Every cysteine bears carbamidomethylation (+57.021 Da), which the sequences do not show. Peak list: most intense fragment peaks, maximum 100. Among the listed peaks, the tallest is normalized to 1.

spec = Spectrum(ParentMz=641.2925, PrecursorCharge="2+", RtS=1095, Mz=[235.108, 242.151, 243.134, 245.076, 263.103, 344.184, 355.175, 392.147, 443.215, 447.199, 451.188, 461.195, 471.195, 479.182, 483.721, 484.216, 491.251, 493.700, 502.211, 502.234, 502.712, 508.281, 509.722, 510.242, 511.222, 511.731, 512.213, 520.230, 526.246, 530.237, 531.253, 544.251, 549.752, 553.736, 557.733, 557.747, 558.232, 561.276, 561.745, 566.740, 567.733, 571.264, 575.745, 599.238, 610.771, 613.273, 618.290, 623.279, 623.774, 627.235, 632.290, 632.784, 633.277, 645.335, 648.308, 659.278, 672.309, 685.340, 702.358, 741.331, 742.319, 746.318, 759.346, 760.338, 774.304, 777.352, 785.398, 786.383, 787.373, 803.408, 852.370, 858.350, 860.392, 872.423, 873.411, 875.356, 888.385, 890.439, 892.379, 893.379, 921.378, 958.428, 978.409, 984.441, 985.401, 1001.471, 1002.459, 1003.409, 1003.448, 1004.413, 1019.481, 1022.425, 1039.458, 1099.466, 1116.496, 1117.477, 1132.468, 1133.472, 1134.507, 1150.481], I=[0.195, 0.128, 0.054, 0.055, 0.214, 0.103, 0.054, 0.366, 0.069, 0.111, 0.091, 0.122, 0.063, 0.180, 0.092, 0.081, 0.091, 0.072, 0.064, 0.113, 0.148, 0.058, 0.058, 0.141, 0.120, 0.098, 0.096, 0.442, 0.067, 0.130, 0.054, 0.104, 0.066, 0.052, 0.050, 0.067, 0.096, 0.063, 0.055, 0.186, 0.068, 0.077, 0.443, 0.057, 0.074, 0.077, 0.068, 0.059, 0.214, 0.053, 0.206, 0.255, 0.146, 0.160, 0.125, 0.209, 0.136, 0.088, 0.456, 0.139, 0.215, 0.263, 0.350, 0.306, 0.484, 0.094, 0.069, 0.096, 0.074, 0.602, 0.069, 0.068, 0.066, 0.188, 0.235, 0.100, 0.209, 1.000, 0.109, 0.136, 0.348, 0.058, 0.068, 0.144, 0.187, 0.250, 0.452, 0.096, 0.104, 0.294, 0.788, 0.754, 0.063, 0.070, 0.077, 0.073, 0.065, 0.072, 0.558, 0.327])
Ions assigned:
508.281 y4
645.335 y5
702.358 y6
803.408 y7
890.439 y8
1019.481 y9
510.242 y9^2
1134.507 y10
263.103 b2
392.147 b3
479.182 b4
774.304 b7
921.378 b8
461.195 b8^2
1022.425 b9
1150.481 b10
575.745 b10^2
242.151 y2-H2O
243.134 y2-NH3
344.184 y3-NH3
491.251 y4-NH3
685.340 y6-NH3
785.398 y7-H2O
786.383 y7-NH3
872.423 y8-H2O
873.411 y8-NH3
1001.471 y9-H2O
1002.459 y9-NH3
1116.496 y10-H2O
1117.477 y10-NH3
1004.413 b9-H2O
502.712 b9-H2O^2
1132.468 b10-H2O
566.740 b10-H2O^2
235.108 a2
893.379 a8
632.290 parent-H2O^2
632.784 parent-NH3^2
245.076 int DE
1133.472 b10-H2O isotope
Top candidate: FDESTGHFTQL
Assignment confidence: 99%
Alternative assignments: none close
Calculated monoisotopic mass: 1280.5673 Da; Mass error: +2.4 ppm; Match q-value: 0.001; Precursor neutral mass: 1280.570 Da; Cleavage: one end was not made by the enzyme; Order not shown by the fragments: none

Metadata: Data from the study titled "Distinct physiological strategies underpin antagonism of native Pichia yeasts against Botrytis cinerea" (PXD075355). Species listed for the study: Pichia kudriavzevii and Pichia kluyveri. Conditions of this sample: material: cells from culture; treatment: mono-culture. Digest: trypsin. Source instrument: timsTOF Pro.